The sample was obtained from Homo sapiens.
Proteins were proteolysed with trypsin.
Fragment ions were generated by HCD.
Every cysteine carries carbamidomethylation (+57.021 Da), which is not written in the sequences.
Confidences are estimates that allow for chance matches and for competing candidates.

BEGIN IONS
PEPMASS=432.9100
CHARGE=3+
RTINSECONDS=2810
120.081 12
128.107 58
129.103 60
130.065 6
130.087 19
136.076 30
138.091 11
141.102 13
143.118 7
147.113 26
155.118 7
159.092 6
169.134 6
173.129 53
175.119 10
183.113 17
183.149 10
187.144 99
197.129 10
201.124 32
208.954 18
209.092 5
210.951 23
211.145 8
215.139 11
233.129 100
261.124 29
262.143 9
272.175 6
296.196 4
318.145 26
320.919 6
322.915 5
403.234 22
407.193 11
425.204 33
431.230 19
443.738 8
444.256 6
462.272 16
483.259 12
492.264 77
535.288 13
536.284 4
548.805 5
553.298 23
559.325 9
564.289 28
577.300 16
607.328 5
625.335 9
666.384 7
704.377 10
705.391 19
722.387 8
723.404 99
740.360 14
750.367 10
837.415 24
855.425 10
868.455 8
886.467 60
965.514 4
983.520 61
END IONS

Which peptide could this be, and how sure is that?
VTIPYGIKYDK (near certain, 99%)

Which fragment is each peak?
147.11 is y1, 262.14 is y2, 425.20 is y3, 553.30 is y4, 666.38 is y5, 723.40 is y6, 886.47 is y7, 443.74 is y7(2+), 983.52 is y8, 492.26 is y8(2+), 548.81 is y9(2+), 201.12 is b2, 129.10 is y1-H2O, 130.09 is y1-NH3, 407.19 is y3-H2O, 535.29 is y4-H2O, 705.39 is y6-H2O, 868.46 is y7-H2O, 965.51 is y8-H2O, 483.26 is y8-H2O(2+), 183.11 is b2-H2O, 296.20 is b3-H2O, 173.13 is a2, 183.15 is int(IP-CO), 187.14 is int(TI-CO), 197.13 is int(TI-H2O), 211.15 is int(IP), 215.14 is int(TI), 233.13 is int(PY-CO), 261.12 is int(PY), 318.15 is int(PYG), 431.23 is int(IPYG), 462.27 is int(YGIK), 559.33 is int(PYGIK), 722.39 is int(PYGIKY), 136.08 is imm Y

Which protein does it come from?
Nuclear RNA export factor 2 (NXF2, Q9GZY0), residues 127 to 137 (not unique: other genes encoding it, 1).

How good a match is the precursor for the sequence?
Error -3.4 ppm vs. calculated m/z 432.9115.